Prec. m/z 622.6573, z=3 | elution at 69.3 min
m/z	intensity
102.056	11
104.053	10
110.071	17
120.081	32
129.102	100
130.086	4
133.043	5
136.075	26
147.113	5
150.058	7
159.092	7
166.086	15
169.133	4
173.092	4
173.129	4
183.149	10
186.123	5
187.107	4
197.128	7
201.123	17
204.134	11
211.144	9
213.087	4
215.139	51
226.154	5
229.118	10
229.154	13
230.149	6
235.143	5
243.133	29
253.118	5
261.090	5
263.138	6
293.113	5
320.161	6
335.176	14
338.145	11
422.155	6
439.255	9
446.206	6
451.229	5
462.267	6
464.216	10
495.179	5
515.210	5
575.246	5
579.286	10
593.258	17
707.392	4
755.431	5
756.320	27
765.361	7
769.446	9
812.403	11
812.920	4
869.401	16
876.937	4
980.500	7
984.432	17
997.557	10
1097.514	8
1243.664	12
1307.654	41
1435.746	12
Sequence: LESTKPIIDLYEEMGK (prob. 99%)
Elemental formula: C83H136N18O28S | Error: +0.5 ppm | Intensity explained: 70% | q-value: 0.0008 | Source protein: UMP-CMP kinase (Cmpk1, Q9DBP5) | Position in protein: 156-171 | Organism: Mus musculus
Peak assignments: 147.113 is y1, 204.134 is y2, 335.176 is y3, 464.216 is y4, 593.258 is y5, 756.320 is y6, 869.401 is y7, 984.432 is y8, 1097.514 is y9, 1307.654 is y11, 1435.746 is y12, 876.937 is y15^2, 243.133 is b2, 769.446 is b7, 997.557 is b9, 129.102 is y1-H2O, 130.086 is y1-NH3, 186.123 is y2-H2O, 187.107 is y2-NH3, 446.206 is y4-H2O, 575.246 is y5-H2O, 215.139 is a2, 183.149 is PI-CO internal, 201.123 is ID-CO internal, 211.144 is PI internal, 226.154 is KP internal, 229.118 is ID internal, 230.149 is TK internal, 261.090 is EM internal, 293.113 is YE internal, 422.155 is YEE internal, 439.255 is PIID internal, 102.056 is immonium E, 104.053 is immonium M, 136.075 is immonium Y

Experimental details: The sample material stems from Mus musculus. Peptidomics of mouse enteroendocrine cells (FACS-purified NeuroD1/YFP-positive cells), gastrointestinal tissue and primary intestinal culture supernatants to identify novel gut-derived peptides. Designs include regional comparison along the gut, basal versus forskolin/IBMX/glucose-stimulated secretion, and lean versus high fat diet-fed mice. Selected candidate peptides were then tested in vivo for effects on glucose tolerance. No digest: the peptides were measured without adding a protease. Instrument of acquisition: Q Exactive.